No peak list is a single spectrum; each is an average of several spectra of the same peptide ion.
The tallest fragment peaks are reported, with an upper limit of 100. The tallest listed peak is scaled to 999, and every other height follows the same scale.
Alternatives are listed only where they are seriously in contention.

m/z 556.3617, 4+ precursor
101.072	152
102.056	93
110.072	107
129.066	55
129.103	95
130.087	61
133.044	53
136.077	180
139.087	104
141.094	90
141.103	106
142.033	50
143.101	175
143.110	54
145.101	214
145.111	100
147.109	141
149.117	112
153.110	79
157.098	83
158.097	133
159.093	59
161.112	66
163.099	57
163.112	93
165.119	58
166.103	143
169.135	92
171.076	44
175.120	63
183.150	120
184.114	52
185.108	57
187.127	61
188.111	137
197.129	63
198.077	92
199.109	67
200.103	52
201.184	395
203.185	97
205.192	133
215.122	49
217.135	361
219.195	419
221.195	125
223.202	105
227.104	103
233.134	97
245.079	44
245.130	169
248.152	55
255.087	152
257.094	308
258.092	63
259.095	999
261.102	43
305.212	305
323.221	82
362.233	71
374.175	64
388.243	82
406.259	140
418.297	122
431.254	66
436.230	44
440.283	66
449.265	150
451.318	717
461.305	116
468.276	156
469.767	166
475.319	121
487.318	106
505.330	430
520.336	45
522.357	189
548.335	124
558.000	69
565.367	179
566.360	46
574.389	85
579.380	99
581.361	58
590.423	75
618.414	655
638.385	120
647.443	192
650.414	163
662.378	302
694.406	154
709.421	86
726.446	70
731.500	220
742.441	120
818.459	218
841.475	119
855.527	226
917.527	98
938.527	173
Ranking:
  [+304.2054]-LGVEDVLLK[+304.2054]PVK[+304.2054] [0.90]
Modified residues: an iTRAQ 8-plex tag on the N-terminus, an iTRAQ 8-plex tag on K9 and an iTRAQ 8-plex tag on K12
Chemical formula: C82[13C]21H180N23[15N]3O26
Matched intensity: 14%
From protein: Regulator of RpoS (rssB, P0AEV1)
Identified fragments:
imm E	102.056
whole tag	305.212
b_1	418.297
y_1	451.318
b_2	475.319
b_3	574.389
y_3	647.443
b_5	818.459
b_6	917.527

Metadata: Organism of origin: Escherichia coli. Fragmentation method: HCD.